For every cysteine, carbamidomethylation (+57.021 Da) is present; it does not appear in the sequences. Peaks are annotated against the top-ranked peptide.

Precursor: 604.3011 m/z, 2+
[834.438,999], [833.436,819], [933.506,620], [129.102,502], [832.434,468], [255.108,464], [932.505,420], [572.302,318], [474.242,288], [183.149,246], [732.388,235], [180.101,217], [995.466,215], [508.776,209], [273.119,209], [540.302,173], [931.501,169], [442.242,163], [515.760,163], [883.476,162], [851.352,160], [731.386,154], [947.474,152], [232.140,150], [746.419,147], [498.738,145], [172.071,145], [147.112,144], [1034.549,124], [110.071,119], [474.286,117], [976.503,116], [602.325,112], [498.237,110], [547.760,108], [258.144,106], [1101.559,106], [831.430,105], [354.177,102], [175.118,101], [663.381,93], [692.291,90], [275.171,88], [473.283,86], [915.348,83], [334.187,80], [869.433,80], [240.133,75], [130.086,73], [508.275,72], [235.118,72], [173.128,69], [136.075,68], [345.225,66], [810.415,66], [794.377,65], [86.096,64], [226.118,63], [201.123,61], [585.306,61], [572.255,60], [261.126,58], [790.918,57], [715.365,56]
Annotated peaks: y1+ (147.112), y2+ (275.171), y5+ (663.381), y6+ (810.415), y7+ (947.474), y7++ (474.242), y8++ (547.760), b2+ (261.126), b5+ (692.291), y1-H2O+ (129.102), y1-NH3+ (130.086), y2-NH3+ (258.144), y6-CH4SO+ (746.419), y7-CH4SO+ (883.476), y7-CH4SO++ (442.242), y8-CH4SO++ (515.760), b3-CH4SO+ (334.187), b7-CH4SO+ (869.433), precursor-CH4SO++ (572.302), immonium L/I (86.096), immonium H (110.071)
Possible peptides:
1. LM[+15.9949]HM[+15.9949]FLQQK (90%)
Modifications: oxidation on M2 and oxidation on M4 | Calculated mass: 1206.5889 Da | Measured neutral mass: 1206.588 Da | Residues whose order the peaks leave open: L6-Q7

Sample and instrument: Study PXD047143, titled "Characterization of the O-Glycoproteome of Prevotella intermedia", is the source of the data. Sample origin: Prevotella intermedia ATCC 25611 = DSM 20706. Sample conditions: strain: ATCC 25611. Digestion was done with trypsin. Spectra from Orbitrap Fusion Lumos.